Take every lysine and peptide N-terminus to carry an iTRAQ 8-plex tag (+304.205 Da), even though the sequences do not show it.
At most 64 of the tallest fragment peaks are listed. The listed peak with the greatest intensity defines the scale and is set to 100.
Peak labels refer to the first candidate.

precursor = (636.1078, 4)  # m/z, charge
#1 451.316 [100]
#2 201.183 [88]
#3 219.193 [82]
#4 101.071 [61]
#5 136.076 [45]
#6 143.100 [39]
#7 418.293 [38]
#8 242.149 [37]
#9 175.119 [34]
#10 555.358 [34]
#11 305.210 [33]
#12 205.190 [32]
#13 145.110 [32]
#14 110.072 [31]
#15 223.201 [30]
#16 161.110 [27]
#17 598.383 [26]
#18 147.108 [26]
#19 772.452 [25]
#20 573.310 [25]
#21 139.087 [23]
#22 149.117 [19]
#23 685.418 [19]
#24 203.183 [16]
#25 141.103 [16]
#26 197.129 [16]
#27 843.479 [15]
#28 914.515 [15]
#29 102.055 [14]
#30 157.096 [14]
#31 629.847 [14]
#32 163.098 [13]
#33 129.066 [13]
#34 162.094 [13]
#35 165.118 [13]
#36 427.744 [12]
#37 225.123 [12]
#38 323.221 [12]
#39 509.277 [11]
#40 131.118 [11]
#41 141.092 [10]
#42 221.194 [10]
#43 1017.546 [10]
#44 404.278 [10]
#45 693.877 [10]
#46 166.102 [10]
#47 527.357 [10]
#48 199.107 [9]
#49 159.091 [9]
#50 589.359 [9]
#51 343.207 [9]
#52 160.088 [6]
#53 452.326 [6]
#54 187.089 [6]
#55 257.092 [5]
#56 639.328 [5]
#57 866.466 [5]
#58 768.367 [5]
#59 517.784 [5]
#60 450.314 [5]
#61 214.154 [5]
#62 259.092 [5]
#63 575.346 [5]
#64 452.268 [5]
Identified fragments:
  451.316 y1
  598.383 y2
  685.418 y3
  343.207 y3^2
  772.452 y4
  843.479 y5
  914.515 y6
  418.293 b1
  555.358 b2
  427.744 b5^2
  1017.546 b6
  509.277 b6^2
  573.310 b7^2
  629.847 b8^2
  693.877 b9^2
  527.357 a2
  101.071 imm. Q
  110.072 imm. H
  136.076 imm. Y
  305.210 intact tag
Rank 1: IHPMAYQLQLQAASSFK
Posterior probability: 99%
Runners-up: none found
Modified residues: only the fixed ones
Precursor error: -0.5 ppm
Intensity explained: 41%
Backbone bonds with an ion: 13 of 16
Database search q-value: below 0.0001
Neutral mass: 2540.402 Da
Residues the ladder does not order: P3-A5, L10-Q11

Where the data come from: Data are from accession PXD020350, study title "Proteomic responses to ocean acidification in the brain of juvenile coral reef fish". The sample comes from Acanthochromis polyacanthus. Recorded for this sample: material: whole brain; time: juvenile, 5 weeks old; extract: protein, tryptic peptides, SCX fractionated; mixed channels: control and elevated CO2 (short-term, long-term, inter-generational) for sensitive and tolerant parental phenotypes. Protease: trypsin. The instrument used was Q Exactive HF.